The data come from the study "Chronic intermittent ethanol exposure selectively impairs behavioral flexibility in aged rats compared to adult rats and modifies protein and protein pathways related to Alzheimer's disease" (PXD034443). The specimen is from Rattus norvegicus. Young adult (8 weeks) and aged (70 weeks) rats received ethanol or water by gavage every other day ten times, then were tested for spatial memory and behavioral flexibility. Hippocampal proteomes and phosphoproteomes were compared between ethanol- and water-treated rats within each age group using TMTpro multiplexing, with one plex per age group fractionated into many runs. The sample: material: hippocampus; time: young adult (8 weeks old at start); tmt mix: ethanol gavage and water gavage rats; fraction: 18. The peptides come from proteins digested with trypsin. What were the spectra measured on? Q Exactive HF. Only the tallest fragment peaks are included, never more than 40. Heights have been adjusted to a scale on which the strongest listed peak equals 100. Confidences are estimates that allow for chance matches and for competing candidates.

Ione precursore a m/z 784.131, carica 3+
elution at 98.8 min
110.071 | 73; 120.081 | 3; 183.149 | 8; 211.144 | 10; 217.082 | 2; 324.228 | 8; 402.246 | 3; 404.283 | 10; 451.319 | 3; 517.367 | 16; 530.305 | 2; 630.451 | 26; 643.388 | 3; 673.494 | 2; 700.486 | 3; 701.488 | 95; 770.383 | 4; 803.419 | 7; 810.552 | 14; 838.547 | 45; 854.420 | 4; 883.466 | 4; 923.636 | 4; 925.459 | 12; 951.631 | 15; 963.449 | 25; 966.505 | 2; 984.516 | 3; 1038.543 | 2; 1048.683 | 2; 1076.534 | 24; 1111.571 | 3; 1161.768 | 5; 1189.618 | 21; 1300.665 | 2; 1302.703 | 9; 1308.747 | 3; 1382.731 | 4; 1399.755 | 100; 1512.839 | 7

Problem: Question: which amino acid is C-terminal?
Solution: The residue is arginine (R).

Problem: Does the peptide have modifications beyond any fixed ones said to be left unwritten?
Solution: Yes, this peptide has a TMTpro tag on the N-terminus, carbamidomethylation on C11 and carbamidomethylation on C12.

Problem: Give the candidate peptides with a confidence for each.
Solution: (tmtpro)-VIIAHLPLLIC(cam)C(cam)LQGLGR - 99%

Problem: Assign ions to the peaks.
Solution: Imm-H at 110.071 | int. LP-28 at 183.149 | int. LP at 211.144 | int. LPL at 324.228 | y4 at 402.246 | b1 at 404.283 | b2 at 517.367 | y5 at 530.305 | b3 at 630.451 | y6 at 643.388 | a4 at 673.494 | b4 at 701.488 | y7 at 803.419 | a5 at 810.552 | b5 at 838.547 | a6 at 923.636 | b6 at 951.631 | y8 at 963.449 | b7 at 1048.683 | y9 at 1076.534 | b8 at 1161.768 | y10 at 1189.618 | y11 at 1302.703 | y12-17 at 1382.731 | y12 at 1399.755 | y13 at 1512.839